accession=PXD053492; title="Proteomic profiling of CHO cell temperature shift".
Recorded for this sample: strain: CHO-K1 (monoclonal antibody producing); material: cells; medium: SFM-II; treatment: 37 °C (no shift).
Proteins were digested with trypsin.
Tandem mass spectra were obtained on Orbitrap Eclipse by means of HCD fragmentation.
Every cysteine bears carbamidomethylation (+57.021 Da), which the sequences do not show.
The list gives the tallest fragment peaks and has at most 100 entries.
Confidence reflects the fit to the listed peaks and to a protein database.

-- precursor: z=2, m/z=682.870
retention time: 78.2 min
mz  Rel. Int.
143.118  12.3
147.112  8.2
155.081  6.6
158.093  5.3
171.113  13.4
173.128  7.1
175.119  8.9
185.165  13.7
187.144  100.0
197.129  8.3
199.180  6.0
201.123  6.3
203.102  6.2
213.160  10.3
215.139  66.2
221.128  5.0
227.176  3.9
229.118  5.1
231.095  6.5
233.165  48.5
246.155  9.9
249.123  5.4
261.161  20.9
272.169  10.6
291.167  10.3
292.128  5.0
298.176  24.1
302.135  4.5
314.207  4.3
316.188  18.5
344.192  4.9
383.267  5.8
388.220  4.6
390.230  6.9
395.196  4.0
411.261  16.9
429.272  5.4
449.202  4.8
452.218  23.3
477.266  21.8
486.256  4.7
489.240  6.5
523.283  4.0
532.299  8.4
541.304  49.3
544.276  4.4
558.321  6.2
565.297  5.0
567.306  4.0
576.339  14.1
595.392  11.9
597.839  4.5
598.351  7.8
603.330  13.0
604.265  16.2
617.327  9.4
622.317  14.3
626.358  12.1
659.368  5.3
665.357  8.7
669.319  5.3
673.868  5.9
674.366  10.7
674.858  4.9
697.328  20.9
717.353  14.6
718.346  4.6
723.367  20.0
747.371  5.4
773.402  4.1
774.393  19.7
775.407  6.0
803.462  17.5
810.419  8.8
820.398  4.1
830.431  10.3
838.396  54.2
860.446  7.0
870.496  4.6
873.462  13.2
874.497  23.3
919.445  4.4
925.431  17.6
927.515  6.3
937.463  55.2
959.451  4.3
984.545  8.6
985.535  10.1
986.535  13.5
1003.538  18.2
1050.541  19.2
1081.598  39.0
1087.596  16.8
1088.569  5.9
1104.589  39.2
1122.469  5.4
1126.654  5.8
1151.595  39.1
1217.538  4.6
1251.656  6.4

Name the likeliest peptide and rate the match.
  IFTEANLVSVGSK, probability 0.99

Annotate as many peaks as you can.
147.112 (y1 +K); 291.167 (y3 +GS); 390.230 (y4 +V); 477.266 (y5 +S); 576.339 (y6 +V); 803.462 (y8 +NL); 874.497 (y9 +A); 1003.538 (y10 +E); 1104.589 (y11 +T); 1251.656 (y12 +F); 261.161 (b2 +IF); 558.321 (y6-H2O); 985.535 (y10-H2O); 617.327 (y12-H2O^2); 344.192 (b3-H2O); 544.276 (b5-H2O); 233.165 (a2); 673.868 (parent-H2O^2); 674.366 (parent-NH3^2); 302.135 (internal TEA); 449.202 (internal FTEA)